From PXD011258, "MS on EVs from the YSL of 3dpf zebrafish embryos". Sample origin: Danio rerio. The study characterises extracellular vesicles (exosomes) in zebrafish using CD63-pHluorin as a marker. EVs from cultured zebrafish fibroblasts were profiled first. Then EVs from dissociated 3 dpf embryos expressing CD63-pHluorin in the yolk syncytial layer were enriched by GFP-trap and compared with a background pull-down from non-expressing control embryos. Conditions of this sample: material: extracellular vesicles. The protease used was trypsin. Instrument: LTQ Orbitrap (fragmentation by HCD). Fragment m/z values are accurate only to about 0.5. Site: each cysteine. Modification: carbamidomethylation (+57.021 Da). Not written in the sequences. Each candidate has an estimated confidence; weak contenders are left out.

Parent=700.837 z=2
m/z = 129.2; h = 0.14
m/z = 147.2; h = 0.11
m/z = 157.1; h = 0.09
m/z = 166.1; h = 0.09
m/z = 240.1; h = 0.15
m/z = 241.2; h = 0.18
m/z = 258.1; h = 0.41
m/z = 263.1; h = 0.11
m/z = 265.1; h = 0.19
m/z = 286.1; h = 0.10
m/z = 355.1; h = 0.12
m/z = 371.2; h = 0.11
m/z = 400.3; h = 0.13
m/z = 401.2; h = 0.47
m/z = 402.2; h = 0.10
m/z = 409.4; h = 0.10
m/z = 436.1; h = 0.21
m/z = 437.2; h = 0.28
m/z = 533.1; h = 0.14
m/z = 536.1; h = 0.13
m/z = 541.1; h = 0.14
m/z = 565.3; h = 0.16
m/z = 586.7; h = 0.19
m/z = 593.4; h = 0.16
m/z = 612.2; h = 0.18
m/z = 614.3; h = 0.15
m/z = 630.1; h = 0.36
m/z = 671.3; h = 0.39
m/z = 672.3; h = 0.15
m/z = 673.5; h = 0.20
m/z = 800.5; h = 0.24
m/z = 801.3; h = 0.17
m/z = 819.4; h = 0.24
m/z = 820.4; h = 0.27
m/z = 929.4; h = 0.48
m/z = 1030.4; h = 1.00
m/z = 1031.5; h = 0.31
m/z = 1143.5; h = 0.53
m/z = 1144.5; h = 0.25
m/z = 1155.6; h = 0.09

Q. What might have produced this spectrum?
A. EQITEEGNVPER
Confidence: firm, 99%
Also possible: -

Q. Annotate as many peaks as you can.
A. y1-H2O+ at 157.1 | b2-H2O+ at 240.1 | b2-NH3+ at 241.2 | b2+ at 258.1 | y2-H2O+ at 286.1 | b3+ at 371.2 | y3+ at 401.2 | y3+ M+1 at 402.2 | y5+ at 614.3 | y6+ at 671.3 | y6+ M+1 at 672.3 | y7+ at 800.5 | y8+ at 929.4 | y9+ at 1030.4 | y9+ M+1 at 1031.5 | y10+ at 1143.5 | y10+ M+1 at 1144.5

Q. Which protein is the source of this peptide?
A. Solute carrier family 35 member F6 (slc35f6, Q6DGU7), residues 351 to 362.

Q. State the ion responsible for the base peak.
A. The peak at m/z 1030.4 is assigned to y9+, which represents the last 9 residues (TEEGNVPER), charge 1+.